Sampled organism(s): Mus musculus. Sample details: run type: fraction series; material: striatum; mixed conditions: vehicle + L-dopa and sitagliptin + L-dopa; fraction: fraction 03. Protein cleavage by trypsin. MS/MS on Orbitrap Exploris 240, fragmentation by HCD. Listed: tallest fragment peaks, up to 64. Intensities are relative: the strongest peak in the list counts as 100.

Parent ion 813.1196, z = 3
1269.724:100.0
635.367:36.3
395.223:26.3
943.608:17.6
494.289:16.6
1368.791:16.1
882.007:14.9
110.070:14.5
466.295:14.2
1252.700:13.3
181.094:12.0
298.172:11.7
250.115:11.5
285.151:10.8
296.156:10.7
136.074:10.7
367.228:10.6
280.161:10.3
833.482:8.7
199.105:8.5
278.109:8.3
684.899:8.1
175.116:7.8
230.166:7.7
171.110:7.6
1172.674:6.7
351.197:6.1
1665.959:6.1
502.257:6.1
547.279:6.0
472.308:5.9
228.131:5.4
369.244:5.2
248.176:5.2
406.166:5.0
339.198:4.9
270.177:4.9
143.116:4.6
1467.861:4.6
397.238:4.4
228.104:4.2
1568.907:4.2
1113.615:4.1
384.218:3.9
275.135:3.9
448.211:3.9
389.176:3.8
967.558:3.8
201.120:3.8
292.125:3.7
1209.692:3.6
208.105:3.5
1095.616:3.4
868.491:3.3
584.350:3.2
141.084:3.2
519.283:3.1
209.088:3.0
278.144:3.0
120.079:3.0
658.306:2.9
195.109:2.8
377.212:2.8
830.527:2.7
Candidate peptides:
- VGINYQPPTVVPGGDLAK[TMT6plex]VQR: 99%
Modifications: a TMT 6/10/11-plex tag on K18
Monoisotopic mass: 2436.3692 Da
Mass error: -13.2 ppm
Backbone bonds with an ion: 13 of 20
Observed mass: 2436.337 Da
Peak annotations:
* 1269.724 = y10
* 635.367 = y10²⁺
* 395.223 = internal PPTV
* 943.608 = y6
* 494.289 = internal PPTVV
* 1368.791 = y11
* 882.007 = y15²⁺
* 1252.700 = y10-NH3
* 181.094 = internal PT-H2O
* 298.172 = internal PTV
* 250.115 = internal NY-CO
* 285.151 = internal GIN
* 296.156 = internal PPT
* 136.074 = Imm-Y
* 280.161 = internal PTV-H2O
* 833.482 = y14²⁺
* 199.105 = internal PT
* 278.109 = internal NY
* 684.899 = y11²⁺
* 175.116 = y1
* 230.166 = tag ion
* 171.110 = internal GI
* 1172.674 = y9
* 1665.959 = y14
* 547.279 = b5
* 472.308 = y6²⁺
* 228.131 = internal IN
* 406.166 = internal NYQ
* 270.177 = b3
* 143.116 = internal GI-CO
* 1467.861 = y12
* 397.238 = internal PTVV
* 1568.907 = y13
* 384.218 = b4
* 448.211 = internal GINY
* 389.176 = internal YQP
* 201.120 = internal TV
* 292.125 = internal YQ
* 519.283 = a5
* 278.144 = internal PPT-H2O
* 658.306 = b6-NH3
* 195.109 = internal PP
* 830.527 = y5